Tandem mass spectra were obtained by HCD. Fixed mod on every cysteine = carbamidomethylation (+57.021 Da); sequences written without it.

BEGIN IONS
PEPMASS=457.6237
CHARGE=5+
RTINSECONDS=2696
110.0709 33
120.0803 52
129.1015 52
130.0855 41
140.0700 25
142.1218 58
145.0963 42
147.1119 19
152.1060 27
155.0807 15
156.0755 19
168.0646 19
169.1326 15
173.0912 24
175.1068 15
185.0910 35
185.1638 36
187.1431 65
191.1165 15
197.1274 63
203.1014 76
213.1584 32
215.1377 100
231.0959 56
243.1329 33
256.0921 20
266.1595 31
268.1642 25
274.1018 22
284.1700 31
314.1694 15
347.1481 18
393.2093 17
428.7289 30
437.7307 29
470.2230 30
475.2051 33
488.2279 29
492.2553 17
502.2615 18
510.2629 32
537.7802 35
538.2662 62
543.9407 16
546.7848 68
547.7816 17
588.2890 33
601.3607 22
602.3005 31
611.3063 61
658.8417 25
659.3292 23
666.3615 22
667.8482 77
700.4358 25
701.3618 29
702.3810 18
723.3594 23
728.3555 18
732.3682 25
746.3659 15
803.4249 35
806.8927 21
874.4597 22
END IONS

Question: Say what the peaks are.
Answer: 110.0709 (immonium H), 120.0803 (immonium F), 129.1015 (y1-H2O+), 130.0855 (y1-NH3+), 145.0963 (internal-TA-CO), 147.1119 (y1+), 155.0807 (internal-TA-H2O), 173.0912 (internal-TA), 175.1068 (internal-TT-CO), 185.0910 (internal-TT-H2O), 187.1431 (a2+), 197.1274 (b2-H2O+), 203.1014 (internal-TT), 215.1377 (b2+), 231.0959 (internal-TE), 243.1329 (internal-EL), 256.0921 (internal-ASD-H2O), 266.1595 (y2-H2O+), 268.1642 (b3-H2O+), 274.1018 (internal-ASD), 284.1700 (y2+), 314.1694 (internal-LEA), 393.2093 (y6-H2O++), 428.7289 (y7-H2O++), 437.7307 (y7++), 470.2230 (b5-H2O+), 488.2279 (b5+), 492.2553 (y4-H2O+), 502.2615 (y8-H2O++), 510.2629 (y4+), 537.7802 (y9-H2O++), 538.2662 (y9-NH3++), 546.7848 (y9++), 602.3005 (y10-H2O++), 611.3063 (y10++), 658.8417 (y11-H2O++), 659.3292 (y11-NH3++), 666.3615 (y5+), 667.8482 (y11++), 723.3594 (y12-H2O++), 732.3682 (y12++), 803.4249 (y6+), 874.4597 (y7+)

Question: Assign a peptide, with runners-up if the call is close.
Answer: LTASDMTTELEAFAHRPEHK
Match probability: 99%
Runners-up: none found

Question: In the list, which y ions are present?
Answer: y1, y2, y4, y5, y6, y7, y9, y10, y11 and y12.

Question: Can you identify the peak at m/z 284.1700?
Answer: At m/z 284.1700 the ion is y2+, which denotes the last 2 residues (HK), charge 1+.

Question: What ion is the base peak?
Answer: Peak at m/z 215.1377, assigned b2+: the first 2 residues (LT), charge 1+.

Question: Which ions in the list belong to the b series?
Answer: b2 and b5.